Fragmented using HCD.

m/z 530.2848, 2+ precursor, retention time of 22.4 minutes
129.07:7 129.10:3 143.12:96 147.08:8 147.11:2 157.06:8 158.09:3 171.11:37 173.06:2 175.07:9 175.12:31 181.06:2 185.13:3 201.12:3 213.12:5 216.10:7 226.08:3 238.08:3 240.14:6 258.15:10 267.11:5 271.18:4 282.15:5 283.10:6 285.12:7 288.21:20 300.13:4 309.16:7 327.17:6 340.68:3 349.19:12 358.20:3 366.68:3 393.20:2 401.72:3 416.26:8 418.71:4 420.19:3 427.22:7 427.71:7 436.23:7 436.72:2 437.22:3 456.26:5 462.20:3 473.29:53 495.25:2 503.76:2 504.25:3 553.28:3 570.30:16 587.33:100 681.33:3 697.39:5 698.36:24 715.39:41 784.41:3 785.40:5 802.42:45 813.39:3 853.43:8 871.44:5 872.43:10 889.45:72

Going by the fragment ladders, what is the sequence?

The precursor, m/z 530.2848 with charge state 2+, has neutral mass 1058.555 Da.

The y ions, taken from the C-terminus, build up from water plus a proton (19.018):
y1 175.12: +156.10 = R
y2 288.21: +113.09 = L/I
y3 416.26: +128.05 = Q
y4 473.29: +57.03 = G
y5 587.33: +114.04 = N
y6 715.39: +128.06 = Q
y7 802.42: +87.03 = S
y8 889.45: +87.03 = S
From: last y ion; to: whole peptide (MH+); difference: 170.11 = possibly A + V, or G + L/I (order not shown)

The b-ion series, read from the N-terminus, with a start of 1.007 (one proton):
b2 171.11: +170.10 = possibly A + V, or G + L/I (order not shown)
b3 258.15: +87.04 = S

Sequence with mass gaps: [gap 170.10]SSQNGQLR. Read L as L or I.

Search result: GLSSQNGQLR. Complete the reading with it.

GL weighs 170.106, for the gap of 170.10.
Calculated mass 1058.547 Da; observed 1058.555 Da.

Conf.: 0.99
Assignments: y1 at 175.12 | y2 at 288.21 | y3 at 416.26 | y4 at 473.29 | y5 at 587.33 | y6 at 715.39 | y6^2 at 358.20 | y7 at 802.42 | y7^2 at 401.72 | y8 at 889.45 | b2 at 171.11 | b3 at 258.15 | y1-NH3 at 158.09 | y2-NH3 at 271.18 | y4-NH3 at 456.26 | y5-NH3 at 570.30 | y6-NH3 at 698.36 | y7-H2O at 784.41 | y7-NH3 at 785.40 | y7-NH3^2 at 393.20 | y8-H2O at 871.44 | y8-NH3 at 872.43 | y8-H2O^2 at 436.23 | y8-NH3^2 at 436.72 | b3-H2O at 240.14 | b4-H2O at 327.17 | a2 at 143.12 | int SS-CO at 147.08 | int SS-H2O at 157.06 | int SS at 175.07 | int LS at 201.12 | int SQ at 216.10 | int QNG at 300.13